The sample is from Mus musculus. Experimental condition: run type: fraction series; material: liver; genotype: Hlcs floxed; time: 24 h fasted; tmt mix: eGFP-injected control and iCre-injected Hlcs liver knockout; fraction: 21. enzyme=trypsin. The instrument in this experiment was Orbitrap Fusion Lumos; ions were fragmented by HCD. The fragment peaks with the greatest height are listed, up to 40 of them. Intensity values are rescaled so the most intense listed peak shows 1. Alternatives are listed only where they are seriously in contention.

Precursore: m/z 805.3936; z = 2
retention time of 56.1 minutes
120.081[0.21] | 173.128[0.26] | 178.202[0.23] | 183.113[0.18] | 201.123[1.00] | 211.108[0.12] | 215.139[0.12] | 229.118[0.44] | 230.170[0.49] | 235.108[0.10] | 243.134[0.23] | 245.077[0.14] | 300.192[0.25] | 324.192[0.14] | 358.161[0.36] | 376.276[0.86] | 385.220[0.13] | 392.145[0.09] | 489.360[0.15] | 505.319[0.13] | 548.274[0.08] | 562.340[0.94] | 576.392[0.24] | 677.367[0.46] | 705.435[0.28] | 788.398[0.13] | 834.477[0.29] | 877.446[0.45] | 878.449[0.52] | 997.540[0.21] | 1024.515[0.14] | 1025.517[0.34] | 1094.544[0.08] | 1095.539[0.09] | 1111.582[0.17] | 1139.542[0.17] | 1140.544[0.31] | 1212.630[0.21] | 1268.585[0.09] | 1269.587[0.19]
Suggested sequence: EVLEDFAEDGEK[+229.1629]
Certainty: firm
Could also be: n/a
Modifications: a TMT 6/10/11-plex tag on K12 | Chemical formula: C67[13C]4H109N14[15N]O27 | Theoretical neutral mass: 1608.7722 Da | Matched intensity: 61% | Bonds covered: 9 of 11 | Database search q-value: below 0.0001 | Measured neutral mass: 1608.773 Da | Order not fixed by the main ion series: E1-V2, A7-E8
Assignments: 201.123 a2; 562.340 y3; 376.276 y1; 230.170 tag ion; 677.367 y4; 877.446 y6; 229.118 b2; 358.161 int. LED; 243.134 int. LE; 120.081 Imm-F; 1139.542 y8; 245.077 int. ED; 324.192 b3-H2O; 1024.515 y7; 505.319 y2; 788.398 y5-H2O; 211.108 b2-H2O; 215.139 int. LE-CO; 1268.585 y9; 392.145 int. EDF